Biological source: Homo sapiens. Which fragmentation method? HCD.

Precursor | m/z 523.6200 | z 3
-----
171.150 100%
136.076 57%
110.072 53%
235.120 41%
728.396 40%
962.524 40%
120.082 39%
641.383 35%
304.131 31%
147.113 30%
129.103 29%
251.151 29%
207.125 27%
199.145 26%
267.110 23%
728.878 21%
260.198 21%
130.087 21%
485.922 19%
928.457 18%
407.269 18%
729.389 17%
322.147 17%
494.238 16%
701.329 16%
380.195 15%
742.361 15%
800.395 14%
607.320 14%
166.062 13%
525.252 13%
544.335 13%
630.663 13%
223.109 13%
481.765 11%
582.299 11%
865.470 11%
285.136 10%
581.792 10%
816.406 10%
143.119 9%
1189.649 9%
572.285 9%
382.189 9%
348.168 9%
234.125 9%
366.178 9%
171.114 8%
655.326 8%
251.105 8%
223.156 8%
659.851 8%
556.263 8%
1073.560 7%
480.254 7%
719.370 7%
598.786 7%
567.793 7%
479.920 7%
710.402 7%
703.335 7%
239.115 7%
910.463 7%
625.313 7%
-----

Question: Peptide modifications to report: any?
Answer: No, none.

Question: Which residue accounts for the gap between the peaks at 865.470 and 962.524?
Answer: A difference of 97.054 is observed; it matches proline (P), residue mass 97.053.

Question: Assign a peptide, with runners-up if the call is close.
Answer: LHEVQPHSPHFLK
Match probability: 0.99
Could also be: -

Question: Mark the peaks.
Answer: 147.11 -> y1, 260.20 -> y2, 407.27 -> y3, 641.38 -> y5, 865.47 -> y7, 962.52 -> y8, 481.77 -> y8(2+), 1189.65 -> y10, 659.85 -> y11(2+), 485.92 -> y12(3+), 251.15 -> b2, 380.20 -> b3, 607.32 -> b5, 928.46 -> b8, 581.79 -> b10(2+), 655.33 -> b11(2+), 129.10 -> y1-H2O, 130.09 -> y1-NH3, 710.40 -> y6-H2O, 1073.56 -> y9-NH3, 719.37 -> y12-H2O(2+), 910.46 -> b8-H2O, 223.16 -> a2, 207.13 -> int. PH-CO, 235.12 -> int. PH, 239.12 -> int. HE-CO, 267.11 -> int. HE, 285.14 -> int. HF, 348.17 -> int. HEV-H2O, 366.18 -> int. HEV, 382.19 -> int. PHF, 494.24 -> int. HEVQ, 556.26 -> int. PHSPH, 703.34 -> int. PHSPHF, 110.07 -> immonium H, 120.08 -> immonium F, 582.30 -> b10(2+) M+1